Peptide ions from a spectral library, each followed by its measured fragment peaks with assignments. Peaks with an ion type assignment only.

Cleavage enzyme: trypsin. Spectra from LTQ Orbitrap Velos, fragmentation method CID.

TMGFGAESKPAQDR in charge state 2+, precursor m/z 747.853
476.196: 0.04 (b5-H2O+)
529.765: 0.12 (y10++)
547.232: 0.10 (b6-H2O+)
586.294: 1.00 (y5+)
603.297: 0.17 (y11++)
622.805: 0.04 (y12-H2O++)
631.809: 0.68 (y12++)
676.274: 0.12 (b7-H2O+)
694.284: 0.07 (b7+)
697.331: 0.06 (y13++)
714.390: 0.14 (y6+)
763.306: 0.05 (b8-H2O+)
801.421: 0.45 (y7+)
909.413: 0.14 (b9+)
930.462: 0.20 (y8+)
1001.499: 0.08 (y9+)
1058.522: 0.19 (y10+)
1262.615: 0.06 (y12+)
1320.587: 0.12 (b13+)
Match probability: 99%

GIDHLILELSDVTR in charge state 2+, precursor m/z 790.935
375.234: 0.16 (y3+)
423.197: 0.17 (b4+)
490.262: 0.27 (y4+)
508.287: 0.17 (a5+)
536.282: 0.76 (b5+)
577.293: 0.41 (y5+)
621.375: 0.09 (a6+)
631.359: 0.07 (b6-H2O+)
648.369: 0.40 (y11++)
649.366: 0.83 (b6+)
690.376: 0.43 (y6+)
705.883: 0.17 (y12++)
762.450: 0.44 (b7+)
819.420: 0.52 (y7+)
891.493: 0.27 (b8+)
932.503: 0.96 (y8+)
1004.580: 0.28 (b9+)
1045.589: 1.00 (y9+)
1091.611: 0.15 (b10+)
1158.672: 0.30 (y10+)
1206.641: 0.14 (b11+)
1305.703: 0.07 (b12+)
Match probability: 99%